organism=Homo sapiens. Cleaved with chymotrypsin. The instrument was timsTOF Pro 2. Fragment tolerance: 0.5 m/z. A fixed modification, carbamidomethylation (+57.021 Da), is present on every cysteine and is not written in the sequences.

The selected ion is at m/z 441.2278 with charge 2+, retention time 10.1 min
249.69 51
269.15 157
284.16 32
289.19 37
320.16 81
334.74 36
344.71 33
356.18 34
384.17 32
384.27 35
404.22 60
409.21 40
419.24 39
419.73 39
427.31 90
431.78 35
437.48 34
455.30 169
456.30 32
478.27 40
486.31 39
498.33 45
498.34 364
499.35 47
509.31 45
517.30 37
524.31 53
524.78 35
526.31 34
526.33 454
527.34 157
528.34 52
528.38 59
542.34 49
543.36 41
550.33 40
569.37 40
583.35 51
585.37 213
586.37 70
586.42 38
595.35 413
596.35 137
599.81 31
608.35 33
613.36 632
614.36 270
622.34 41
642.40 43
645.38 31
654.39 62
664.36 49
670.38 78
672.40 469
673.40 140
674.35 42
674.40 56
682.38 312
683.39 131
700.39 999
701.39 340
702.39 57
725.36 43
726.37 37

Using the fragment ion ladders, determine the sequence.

Neutral precursor mass: 880.441 Da, from m/z 441.2278 at charge 2+.

Take water plus a proton (19.018) as the start and read the y series from the C-terminus:
y2 269.15: +250.13 = a gap that may be H + L/I, or S + Y (this step gives no order)
y3 356.18: +87.03 = S
y5 498.34: +142.16 = possibly A + A
y6 569.37: +71.03 = A
y7 725.36: +155.99 = R
From the final y ion to the full peptide (MH+): 156.09 = a gap that may be R, or G + V (this step gives no order)

b series, N-terminal end first, starting from the mass of a proton (1.007):
b(n) 384.27: +383.26 = a gap that this step does not resolve
b(n) 455.30: +71.03 = A
b(n) 526.33: +71.03 = A
b(n) 613.36: +87.03 = S
b(n) 700.39: +87.03 = S
Spacing between the final b ion and MH+ minus water: 163.05 = Y

What the steps support is [156.09 Da]RAAASSY; they leave the rest open.

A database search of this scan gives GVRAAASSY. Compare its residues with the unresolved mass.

156.09 Da is GV, whose residues add up to 156.090.
The peptide's calculated mass is 880.440 Da.

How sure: 99%
Marked peaks: 269.15 -> y2+, 356.18 -> y3+, 384.27 -> b4+, 409.21 -> y4-H2O+, 427.31 -> y4+ or a5+, 455.30 -> b5+, 456.30 -> b5+ isotope, 498.34 -> y5+, 499.35 -> y5+ isotope, 509.31 -> b6-NH3+, 526.33 -> b6+, 527.34 -> b6+ isotope, 569.37 -> y6+, 585.37 -> a7+, 595.35 -> b7-H2O+, 613.36 -> b7+, 614.36 -> b7+ isotope, 682.38 -> b8-H2O+, 700.39 -> b8+, 701.39 -> b8+ isotope, 725.36 -> y7+